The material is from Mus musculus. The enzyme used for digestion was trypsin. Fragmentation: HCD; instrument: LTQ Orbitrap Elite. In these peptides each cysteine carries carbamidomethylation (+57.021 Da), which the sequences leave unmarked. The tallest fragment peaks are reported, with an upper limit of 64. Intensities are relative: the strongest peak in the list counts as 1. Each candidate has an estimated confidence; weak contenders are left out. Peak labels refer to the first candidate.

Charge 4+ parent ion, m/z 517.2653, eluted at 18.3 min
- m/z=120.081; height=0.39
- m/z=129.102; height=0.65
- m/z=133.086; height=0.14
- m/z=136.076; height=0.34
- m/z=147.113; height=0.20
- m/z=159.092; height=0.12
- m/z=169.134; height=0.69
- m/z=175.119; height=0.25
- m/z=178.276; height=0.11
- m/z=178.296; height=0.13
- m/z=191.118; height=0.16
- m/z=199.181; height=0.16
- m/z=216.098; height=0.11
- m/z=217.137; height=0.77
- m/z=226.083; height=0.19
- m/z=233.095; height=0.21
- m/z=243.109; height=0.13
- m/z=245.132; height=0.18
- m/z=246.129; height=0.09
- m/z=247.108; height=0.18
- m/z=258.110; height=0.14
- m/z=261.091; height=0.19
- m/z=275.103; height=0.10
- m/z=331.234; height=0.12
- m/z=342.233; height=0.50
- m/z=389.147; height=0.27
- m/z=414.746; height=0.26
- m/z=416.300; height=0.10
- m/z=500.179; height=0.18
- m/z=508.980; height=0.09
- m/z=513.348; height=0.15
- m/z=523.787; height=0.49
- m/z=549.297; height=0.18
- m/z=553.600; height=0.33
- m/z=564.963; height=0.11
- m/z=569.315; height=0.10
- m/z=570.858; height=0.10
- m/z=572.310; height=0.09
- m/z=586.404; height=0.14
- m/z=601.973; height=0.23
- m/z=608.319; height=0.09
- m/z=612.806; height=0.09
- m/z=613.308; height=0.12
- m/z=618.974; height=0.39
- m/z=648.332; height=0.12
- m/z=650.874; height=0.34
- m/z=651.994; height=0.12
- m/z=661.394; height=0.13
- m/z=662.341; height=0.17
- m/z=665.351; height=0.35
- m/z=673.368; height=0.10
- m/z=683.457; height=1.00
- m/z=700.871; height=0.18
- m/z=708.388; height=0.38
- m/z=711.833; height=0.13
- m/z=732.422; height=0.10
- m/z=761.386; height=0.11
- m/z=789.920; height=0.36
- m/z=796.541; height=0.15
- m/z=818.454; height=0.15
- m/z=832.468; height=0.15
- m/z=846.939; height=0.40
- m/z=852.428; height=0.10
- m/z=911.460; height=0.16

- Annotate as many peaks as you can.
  [(175.119, "y(1) +R"), (416.300, "y(3) +LK"), (586.404, "y(5) +GL"), (683.457, "y(6) +P"), (342.233, "y(6)++"), (796.541, "y(7) +L"), (513.348, "y(9)++ +TK"), (570.858, "y(10)++ +D"), (650.874, "y(11)++ +C"), (708.388, "y(12)++ +D"), (789.920, "y(13)++ +Y"), (846.939, "y(14)++ +N"), (564.963, "y(14)+++"), (911.460, "y(15)++ +E"), (245.132, "b(2) +IM"), (217.137, "a(2)"), (136.076, "imm Y")]

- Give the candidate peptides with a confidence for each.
  IMENYDCDTKLPGLLKR (prob. 99%)

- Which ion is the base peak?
  Ion: y(6). m/z: 683.457. Corresponds to the last 6 residues (PGLLKR), charge 1+.

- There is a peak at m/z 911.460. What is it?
  You are looking at y(15)++ at m/z 911.460, which corresponds to the last 15 residues (ENYDCDTKLPGLLKR), charge 2+.

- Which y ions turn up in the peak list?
  y1, y3, y5, y6, y7, y9, y10, y11, y12, y13, y14 and y15.